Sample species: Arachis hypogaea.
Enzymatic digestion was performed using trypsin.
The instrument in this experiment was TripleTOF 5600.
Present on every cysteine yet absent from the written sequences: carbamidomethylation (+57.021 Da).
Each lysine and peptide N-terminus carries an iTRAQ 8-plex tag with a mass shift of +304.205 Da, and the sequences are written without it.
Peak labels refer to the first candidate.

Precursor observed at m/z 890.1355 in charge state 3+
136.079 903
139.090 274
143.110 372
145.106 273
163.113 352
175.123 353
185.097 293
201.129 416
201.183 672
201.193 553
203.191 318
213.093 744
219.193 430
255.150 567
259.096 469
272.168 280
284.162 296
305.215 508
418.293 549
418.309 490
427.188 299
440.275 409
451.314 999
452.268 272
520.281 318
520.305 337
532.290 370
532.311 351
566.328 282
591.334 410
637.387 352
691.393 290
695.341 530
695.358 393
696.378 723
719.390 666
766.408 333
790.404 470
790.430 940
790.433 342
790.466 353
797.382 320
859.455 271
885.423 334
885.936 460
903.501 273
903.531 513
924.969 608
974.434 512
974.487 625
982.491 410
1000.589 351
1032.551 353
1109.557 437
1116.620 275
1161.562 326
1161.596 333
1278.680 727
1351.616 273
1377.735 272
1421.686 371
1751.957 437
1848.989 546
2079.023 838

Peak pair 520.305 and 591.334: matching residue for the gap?
The step is 71.029; alanine (A) has residue mass 71.037 and matches it.

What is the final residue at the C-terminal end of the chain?
It is lysine (K).

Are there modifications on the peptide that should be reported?
None.

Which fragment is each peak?
451.314 (y1), 637.387 (y3), 766.408 (y4), 1109.557 (y7), 520.305 (b2), 591.334 (b3), 719.390 (b4), 790.433 (b5), 903.531 (b6), 1032.551 (b7), 1161.596 (b8)

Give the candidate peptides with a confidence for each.
SQAQALEEALDVDDLEADK, 99%

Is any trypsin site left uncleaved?
There are none.